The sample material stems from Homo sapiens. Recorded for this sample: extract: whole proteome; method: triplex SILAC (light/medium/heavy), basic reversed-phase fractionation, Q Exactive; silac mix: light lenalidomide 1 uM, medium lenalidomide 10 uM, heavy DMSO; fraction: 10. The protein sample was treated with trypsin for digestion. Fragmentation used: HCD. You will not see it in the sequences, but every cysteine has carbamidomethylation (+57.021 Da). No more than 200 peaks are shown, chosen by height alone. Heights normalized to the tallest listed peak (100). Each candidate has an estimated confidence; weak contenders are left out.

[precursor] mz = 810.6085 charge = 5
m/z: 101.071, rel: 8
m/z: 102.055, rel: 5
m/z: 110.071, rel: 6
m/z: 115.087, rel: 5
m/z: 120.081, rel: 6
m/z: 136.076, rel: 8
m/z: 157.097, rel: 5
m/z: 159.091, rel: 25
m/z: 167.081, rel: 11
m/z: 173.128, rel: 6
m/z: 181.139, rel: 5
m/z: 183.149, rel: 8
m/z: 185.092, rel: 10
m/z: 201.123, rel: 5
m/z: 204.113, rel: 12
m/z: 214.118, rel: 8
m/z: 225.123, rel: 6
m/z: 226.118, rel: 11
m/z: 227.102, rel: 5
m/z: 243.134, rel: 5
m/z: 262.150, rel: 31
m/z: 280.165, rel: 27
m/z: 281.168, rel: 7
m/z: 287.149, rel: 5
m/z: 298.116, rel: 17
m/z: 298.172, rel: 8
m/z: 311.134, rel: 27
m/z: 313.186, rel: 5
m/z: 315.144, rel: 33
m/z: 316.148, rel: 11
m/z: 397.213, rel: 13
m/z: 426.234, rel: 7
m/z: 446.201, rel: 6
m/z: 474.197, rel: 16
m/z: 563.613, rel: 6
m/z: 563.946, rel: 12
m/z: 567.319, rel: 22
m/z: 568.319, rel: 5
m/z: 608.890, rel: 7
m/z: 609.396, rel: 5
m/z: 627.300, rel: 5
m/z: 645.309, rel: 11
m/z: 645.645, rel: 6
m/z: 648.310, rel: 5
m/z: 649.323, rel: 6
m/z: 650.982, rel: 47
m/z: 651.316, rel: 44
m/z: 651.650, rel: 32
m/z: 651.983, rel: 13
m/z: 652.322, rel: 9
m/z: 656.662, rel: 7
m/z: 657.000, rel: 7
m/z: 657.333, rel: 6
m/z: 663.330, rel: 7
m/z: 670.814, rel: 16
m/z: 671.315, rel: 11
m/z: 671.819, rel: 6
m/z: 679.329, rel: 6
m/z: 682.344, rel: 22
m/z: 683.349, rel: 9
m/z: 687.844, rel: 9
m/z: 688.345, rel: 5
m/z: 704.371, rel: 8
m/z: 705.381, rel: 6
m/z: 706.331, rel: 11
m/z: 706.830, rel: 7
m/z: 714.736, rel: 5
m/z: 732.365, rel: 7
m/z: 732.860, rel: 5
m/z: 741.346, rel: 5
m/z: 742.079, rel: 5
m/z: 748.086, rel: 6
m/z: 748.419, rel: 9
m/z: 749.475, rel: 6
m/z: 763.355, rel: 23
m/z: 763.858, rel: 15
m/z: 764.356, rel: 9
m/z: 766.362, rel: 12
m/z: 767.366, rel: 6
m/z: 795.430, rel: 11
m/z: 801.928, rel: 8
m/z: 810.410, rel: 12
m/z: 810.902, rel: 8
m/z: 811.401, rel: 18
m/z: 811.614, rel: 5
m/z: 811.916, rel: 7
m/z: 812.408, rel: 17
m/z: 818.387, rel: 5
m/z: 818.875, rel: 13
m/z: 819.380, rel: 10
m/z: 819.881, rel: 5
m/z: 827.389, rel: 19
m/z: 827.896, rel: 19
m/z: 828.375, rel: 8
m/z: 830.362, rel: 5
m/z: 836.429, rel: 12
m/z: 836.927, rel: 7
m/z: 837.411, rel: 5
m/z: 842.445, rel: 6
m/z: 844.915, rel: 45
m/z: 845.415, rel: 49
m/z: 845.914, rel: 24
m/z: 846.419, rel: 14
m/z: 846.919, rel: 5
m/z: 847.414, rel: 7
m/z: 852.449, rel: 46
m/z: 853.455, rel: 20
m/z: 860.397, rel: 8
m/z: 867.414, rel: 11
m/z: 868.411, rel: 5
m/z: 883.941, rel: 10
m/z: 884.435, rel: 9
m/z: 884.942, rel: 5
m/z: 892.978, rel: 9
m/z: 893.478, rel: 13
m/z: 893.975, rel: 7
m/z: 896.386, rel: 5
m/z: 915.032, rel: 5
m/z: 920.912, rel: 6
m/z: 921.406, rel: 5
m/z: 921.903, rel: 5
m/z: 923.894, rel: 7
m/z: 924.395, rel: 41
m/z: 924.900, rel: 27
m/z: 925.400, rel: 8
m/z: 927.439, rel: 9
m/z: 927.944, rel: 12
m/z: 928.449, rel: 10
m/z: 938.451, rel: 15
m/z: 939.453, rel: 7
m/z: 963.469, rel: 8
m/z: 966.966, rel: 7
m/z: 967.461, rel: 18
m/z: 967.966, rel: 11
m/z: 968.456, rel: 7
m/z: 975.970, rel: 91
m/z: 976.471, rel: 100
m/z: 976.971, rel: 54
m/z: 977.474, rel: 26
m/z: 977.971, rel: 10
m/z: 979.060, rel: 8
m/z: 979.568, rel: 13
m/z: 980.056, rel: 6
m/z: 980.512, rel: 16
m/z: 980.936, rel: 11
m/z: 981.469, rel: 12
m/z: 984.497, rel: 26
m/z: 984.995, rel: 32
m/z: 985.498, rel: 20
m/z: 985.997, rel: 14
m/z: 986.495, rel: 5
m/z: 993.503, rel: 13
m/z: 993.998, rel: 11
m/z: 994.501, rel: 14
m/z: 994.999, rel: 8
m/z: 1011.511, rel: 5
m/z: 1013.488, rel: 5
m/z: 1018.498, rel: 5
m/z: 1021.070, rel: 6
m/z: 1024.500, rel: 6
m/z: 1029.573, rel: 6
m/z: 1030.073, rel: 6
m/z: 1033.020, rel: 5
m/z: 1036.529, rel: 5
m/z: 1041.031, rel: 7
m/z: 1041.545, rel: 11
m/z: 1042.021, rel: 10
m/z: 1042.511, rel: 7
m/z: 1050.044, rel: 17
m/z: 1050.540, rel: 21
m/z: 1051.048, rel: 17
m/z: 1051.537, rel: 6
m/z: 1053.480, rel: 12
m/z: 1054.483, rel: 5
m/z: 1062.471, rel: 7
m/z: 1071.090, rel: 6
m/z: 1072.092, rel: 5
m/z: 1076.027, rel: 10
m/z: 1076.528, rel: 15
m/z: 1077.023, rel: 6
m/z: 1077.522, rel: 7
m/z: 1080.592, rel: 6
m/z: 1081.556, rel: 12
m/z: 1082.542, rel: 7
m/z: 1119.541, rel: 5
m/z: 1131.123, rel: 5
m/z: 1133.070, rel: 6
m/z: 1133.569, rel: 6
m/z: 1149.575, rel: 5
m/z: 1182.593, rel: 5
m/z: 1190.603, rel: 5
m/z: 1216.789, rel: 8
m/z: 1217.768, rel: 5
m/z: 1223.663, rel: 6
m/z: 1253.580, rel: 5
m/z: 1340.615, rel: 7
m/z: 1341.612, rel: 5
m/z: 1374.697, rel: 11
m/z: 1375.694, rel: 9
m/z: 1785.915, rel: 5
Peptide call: WQPDDKKLPEPEPQPLSLPSLQNASSLDATSSSKDSR
Probability: 0.99
Close rivals: none close
PTMs: none; Molecular formula: C174H278N48O63; Cleavages seen: 20 of 36; Measured neutral mass: 4048.006 Da; Order not shown by the fragments: W1-Q2, P3-L8, P9-E12, P13-Q14, P15-L16, S26-L27, S32-D35, S36-R37
Ion assignments:
* 262.150 = y2+
* 679.329 = y6+
* 766.362 = y7+
* 867.414 = y8+
* 938.451 = y9+
* 1053.480 = y10+
* 1253.580 = y12+
* 627.300 = y12++
* 1340.615 = y13+
* 670.814 = y13++
* 706.331 = y14++
* 763.355 = y15++
* 827.389 = y16++
* 883.941 = y17++
* 927.439 = y18++
* 975.970 = y19++
* 650.982 = y19+++
* 1076.027 = y21++
* 1013.488 = y29+++
* 315.144 = b2+
* 1011.511 = b8+
* 732.365 = b12++
* 844.915 = b14++
* 563.613 = b14+++
* 993.503 = b17++
* 1050.044 = b18++
* 818.387 = y16-H2O++
* 818.875 = y16-NH3++
* 966.966 = y19-H2O++
* 967.461 = y19-NH3++
* 298.116 = b2-NH3+
* 984.497 = b17-H2O++
* 1041.031 = b18-H2O++
* 1041.545 = b18-NH3++
* 1133.070 = b20-H2O++
* 287.149 = a2+
* 157.097 = int(PS-CO)
* 167.081 = int(PS-H2O)
* 173.128 = int(LS-CO)
* 185.092 = int(PS)
* 201.123 = int(LS)
* 226.118 = int(QP)
* 227.102 = int(PE)
* 316.148 = int(SLD)
* 426.234 = int(QPLS)
* 101.071 = Q immonium
* 102.055 = E immonium
* 159.091 = W immonium
* 563.946 = b14+++ isotope
* 651.316 = y19+++ isotope
* 651.650 = y19+++ 2nd isotope
* 651.983 = y19+++ 3rd isotope
* 671.315 = y13++ isotope
* 671.819 = y13++ 2nd isotope
* 706.830 = y14++ isotope
* 732.860 = b12++ isotope
* 763.858 = y15++ isotope
* 764.356 = y15++ 2nd isotope
* 767.366 = y7+ isotope
* 819.380 = y16-NH3++ isotope
* 819.881 = y16-NH3++ 2nd isotope
* 827.896 = y16++ isotope
* 845.415 = b14++ isotope
* 845.914 = b14++ 2nd isotope
* 846.419 = b14++ 3rd isotope
* 868.411 = y8+ isotope
* 884.435 = y17++ isotope
* 884.942 = y17++ 2nd isotope
* 927.944 = y18++ isotope
* 928.449 = y18++ 2nd isotope
* 939.453 = y9+ isotope
* 967.966 = y19-NH3++ isotope
* 976.471 = y19++ isotope
* 976.971 = y19++ 2nd isotope
* 977.474 = y19++ 3rd isotope
* 984.995 = b17-H2O++ isotope
* 985.498 = b17-H2O++ 2nd isotope
* 985.997 = b17-H2O++ 3rd isotope
* 993.998 = b17++ isotope
* 994.501 = b17++ 2nd isotope
* 994.999 = b17++ 3rd isotope
* 1050.540 = b18++ isotope
* 1051.048 = b18++ 2nd isotope
* 1054.483 = y10+ isotope
* 1076.528 = y21++ isotope
* 1077.023 = y21++ 2nd isotope
* 1077.522 = y21++ 3rd isotope
* 1133.569 = b20-H2O++ isotope
* 1341.612 = y13+ isotope